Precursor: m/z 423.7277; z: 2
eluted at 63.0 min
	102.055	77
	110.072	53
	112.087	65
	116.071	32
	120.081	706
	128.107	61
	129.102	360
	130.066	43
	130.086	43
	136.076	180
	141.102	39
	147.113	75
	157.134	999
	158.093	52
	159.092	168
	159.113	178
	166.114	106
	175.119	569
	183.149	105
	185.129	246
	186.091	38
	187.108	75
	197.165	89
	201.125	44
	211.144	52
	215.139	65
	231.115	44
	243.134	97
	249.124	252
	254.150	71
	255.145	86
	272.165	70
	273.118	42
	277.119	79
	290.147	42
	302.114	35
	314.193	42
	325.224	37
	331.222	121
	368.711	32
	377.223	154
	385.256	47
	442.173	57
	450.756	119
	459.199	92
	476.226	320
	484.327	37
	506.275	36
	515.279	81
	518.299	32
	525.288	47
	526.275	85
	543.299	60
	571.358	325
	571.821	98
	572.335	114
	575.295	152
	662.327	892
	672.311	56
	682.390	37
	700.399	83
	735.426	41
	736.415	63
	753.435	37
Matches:
1) ALSVWDR 0.99
Calculated mass: 845.4396 Da | Neutral mass: 845.441 Da
Annotation: 112.087: R-NH3 immonium | 157.134: a2 | 158.093: y1-NH3 | 159.092: W immonium | 159.113: int. SV-CO | 175.119: y1 | 185.129: b2 | 187.108: int. SV | 201.125: int. LS | 254.150: b3-H2O | 273.118: y2-NH3 | 290.147: y2 | 302.114: int. WD | 459.199: y3-NH3 | 476.226: y3 | 575.295: y4 | 662.327: y5

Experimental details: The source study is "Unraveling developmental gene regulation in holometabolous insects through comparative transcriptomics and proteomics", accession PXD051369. The sample was obtained from Bombyx mori. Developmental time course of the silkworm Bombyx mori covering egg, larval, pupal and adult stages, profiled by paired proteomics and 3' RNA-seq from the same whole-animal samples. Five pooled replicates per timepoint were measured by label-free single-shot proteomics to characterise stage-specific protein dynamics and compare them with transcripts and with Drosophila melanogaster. Sample conditions: material: whole animal; time: egg, freshly laid (white); stage: egg. The proteins had been digested by trypsin. Fragmentation was carried out by HCD, with Orbitrap Exploris 480 as the instrument.